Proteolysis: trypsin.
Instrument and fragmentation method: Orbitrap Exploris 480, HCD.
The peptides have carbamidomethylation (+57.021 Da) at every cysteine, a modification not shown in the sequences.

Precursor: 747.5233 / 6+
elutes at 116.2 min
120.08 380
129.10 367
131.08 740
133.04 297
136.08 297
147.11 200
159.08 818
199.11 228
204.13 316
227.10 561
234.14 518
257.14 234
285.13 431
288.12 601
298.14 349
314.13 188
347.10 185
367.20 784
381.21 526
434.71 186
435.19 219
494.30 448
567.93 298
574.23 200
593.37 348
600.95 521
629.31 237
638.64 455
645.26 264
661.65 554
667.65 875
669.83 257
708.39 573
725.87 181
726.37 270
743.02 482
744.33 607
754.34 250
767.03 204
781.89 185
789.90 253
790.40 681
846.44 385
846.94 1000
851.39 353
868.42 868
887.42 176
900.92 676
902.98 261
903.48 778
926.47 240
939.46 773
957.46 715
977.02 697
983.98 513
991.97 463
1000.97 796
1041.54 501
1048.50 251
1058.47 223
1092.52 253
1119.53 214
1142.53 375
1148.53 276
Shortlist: {"HFSSDAVPHPRFYCVLSPEASEDDLNRLDSVACDVLFSK": 0.99}
PTMs: only the fixed ones | Chemical formula: C196H295N53O64S2 | Calculated monoisotopic mass: 4479.0900 Da | Error: +1.4 ppm | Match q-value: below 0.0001 | Observed mass: 4479.096 Da | Residues whose order the peaks leave open: H1-F2, S3-D5, P8-C14, P18-E19, A20-S21, D24-V31
Peak labels:
120.08 380 (imm. F)
129.10 367 (y1-H2O)
131.08 740 (internal-AS-CO)
133.04 297 (imm. C(cam))
136.08 297 (imm. Y)
147.11 200 (y1)
159.08 818 (internal-AS)
199.11 228 (internal-PE-CO)
204.13 316 (none)
227.10 561 (internal-PE)
234.14 518 (y2)
257.14 234 (a2)
285.13 431 (b2)
288.12 601 (internal-EAS)
298.14 349 (internal-PEA)
314.13 188 (internal-SPE)
347.10 185 (internal-ACD)
367.20 784 (none)
381.21 526 (y3)
434.71 186 (y7^2)
435.19 219 (none)
494.30 448 (y4)
567.93 298 (b14^3)
574.23 200 (b5)
593.37 348 (y5)
600.95 521 (b15^3)
629.31 237 (none)
638.64 455 (b16^3)
645.26 264 (b6)
661.65 554 (none)
667.65 875 (b17^3)
669.83 257 (none)
708.39 573 (y6)
725.87 181 (none)
726.37 270 (none)
743.02 482 (b19^3)
744.33 607 (b7)
754.34 250 (none)
767.03 204 (none)
781.89 185 (none)
789.90 253 (none)
790.40 681 (none)
846.44 385 (none)
846.94 1000 (none)
851.39 353 (b14^2)
868.42 868 (y7)
887.42 176 (none)
900.92 676 (b15^2)
902.98 261 (none)
903.48 778 (none)
926.47 240 (y16^2)
939.46 773 (y8)
957.46 715 (b16^2)
977.02 697 (none)
983.98 513 (y17^2)
991.97 463 (b17-H2O^2)
1000.97 796 (b17^2)
1041.54 501 (none)
1048.50 251 (y18^2)
1058.47 223 (none)
1092.52 253 (none)
1119.53 214 (none)
1142.53 375 (none)
1148.53 276 (none)